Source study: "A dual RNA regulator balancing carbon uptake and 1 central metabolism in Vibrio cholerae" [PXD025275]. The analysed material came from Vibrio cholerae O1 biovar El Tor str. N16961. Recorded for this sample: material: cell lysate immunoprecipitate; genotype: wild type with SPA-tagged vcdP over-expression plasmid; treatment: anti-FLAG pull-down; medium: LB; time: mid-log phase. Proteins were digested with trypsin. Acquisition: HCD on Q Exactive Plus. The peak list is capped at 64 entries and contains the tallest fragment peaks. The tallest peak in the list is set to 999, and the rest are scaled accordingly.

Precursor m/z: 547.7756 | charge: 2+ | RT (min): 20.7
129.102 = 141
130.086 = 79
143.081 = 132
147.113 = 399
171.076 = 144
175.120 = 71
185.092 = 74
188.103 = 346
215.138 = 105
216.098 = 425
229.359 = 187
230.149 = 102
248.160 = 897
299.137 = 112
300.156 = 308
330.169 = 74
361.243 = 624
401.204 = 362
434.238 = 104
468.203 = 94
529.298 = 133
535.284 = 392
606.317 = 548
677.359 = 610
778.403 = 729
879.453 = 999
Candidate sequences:
1. NTTTAATSTAR (confident, 99%)
Mods: none | Formula: C42H75N15O19 | Theoretical neutral mass: 1093.5364 Da | From protein: Serine transporter (VC_1301, Q9KSF5) | Protein positions: 2-12
Labelled peaks:
129.102 = 141 <unassigned>
130.086 = 79 <unassigned>
143.081 = 132 <int. AA>
147.113 = 399 <unassigned>
171.076 = 144 <unassigned>
175.120 = 71 <y1>
185.092 = 74 <unassigned>
188.103 = 346 <a2>
215.138 = 105 <unassigned>
216.098 = 425 <b2>
229.359 = 187 <unassigned>
230.149 = 102 <unassigned>
248.160 = 897 <unassigned>
299.137 = 112 <b3-18>
300.156 = 308 <unassigned>
330.169 = 74 <unassigned>
361.243 = 624 <unassigned>
401.204 = 362 <unassigned>
434.238 = 104 <y4>
468.203 = 94 <unassigned>
529.298 = 133 <unassigned>
535.284 = 392 <y5>
606.317 = 548 <y6>
677.359 = 610 <y7>
778.403 = 729 <y8>
879.453 = 999 <y9>